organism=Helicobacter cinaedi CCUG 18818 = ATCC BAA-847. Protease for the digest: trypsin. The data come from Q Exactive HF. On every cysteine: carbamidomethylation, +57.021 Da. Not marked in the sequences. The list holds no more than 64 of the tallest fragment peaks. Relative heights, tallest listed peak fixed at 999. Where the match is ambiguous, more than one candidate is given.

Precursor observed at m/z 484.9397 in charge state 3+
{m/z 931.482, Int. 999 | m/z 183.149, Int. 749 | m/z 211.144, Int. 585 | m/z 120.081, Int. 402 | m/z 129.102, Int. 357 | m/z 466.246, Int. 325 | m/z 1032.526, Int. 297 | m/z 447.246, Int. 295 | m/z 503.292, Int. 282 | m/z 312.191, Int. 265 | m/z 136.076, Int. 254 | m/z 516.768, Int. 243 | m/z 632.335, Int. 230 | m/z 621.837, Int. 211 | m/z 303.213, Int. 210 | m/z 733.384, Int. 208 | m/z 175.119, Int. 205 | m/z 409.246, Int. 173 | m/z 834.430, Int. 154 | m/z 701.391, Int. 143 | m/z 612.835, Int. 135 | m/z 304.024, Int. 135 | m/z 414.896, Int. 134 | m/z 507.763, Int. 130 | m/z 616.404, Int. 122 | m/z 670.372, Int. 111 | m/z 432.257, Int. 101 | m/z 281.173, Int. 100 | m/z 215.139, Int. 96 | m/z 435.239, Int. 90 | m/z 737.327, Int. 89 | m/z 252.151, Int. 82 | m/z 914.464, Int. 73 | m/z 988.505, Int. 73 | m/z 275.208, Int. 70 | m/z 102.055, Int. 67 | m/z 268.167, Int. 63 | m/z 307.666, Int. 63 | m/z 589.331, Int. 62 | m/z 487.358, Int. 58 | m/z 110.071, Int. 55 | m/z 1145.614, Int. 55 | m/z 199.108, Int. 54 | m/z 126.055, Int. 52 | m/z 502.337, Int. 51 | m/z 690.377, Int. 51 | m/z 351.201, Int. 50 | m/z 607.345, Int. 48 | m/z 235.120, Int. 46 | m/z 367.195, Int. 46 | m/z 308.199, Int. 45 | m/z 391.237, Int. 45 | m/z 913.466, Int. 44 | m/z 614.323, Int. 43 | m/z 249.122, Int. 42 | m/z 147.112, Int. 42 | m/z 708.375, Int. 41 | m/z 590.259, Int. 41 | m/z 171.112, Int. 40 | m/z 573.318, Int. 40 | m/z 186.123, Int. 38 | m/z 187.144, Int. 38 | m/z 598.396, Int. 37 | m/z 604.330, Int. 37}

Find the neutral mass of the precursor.
1451.797 Da, from (m/z − 1.00728) × 3.

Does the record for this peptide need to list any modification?
Nope.

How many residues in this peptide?
Number of residues: 13.

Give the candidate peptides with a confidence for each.
IPPLTPTTEAEKR
Confidence: almost certain

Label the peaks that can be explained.
102.055 -> imm E; 171.112 -> int TP-CO; 175.119 -> y1; 183.149 -> a2; 187.144 -> int LT-CO; 199.108 -> int TP; 211.144 -> b2; 215.139 -> int LT; 252.151 -> y4++; 303.213 -> y2; 307.666 -> y5-H2O++; 308.199 -> b3; 312.191 -> int PLT; 367.195 -> y6++; 409.246 -> int PPLT; 414.896 -> y11+++; 432.257 -> y3; 447.246 -> y12+++; 466.246 -> y8++; 503.292 -> y4; 507.763 -> y9-H2O++; 516.768 -> y9++; 607.345 -> int PPLTPT; 612.835 -> y11-H2O++; 614.323 -> y5-H2O; 621.837 -> y11++; 632.335 -> y5; 733.384 -> y6; 834.430 -> y7; 913.466 -> y8-H2O; 914.464 -> y8-NH3; 931.482 -> y8; 1032.526 -> y9; 1145.614 -> y10
Probably mixed in: M[+15.9949]NKAEFVELVKK (3+), giving 147.112 -> y1; 275.208 -> y2; 487.358 -> y4; 590.259 -> b5; 616.404 -> y5; 737.327 -> b6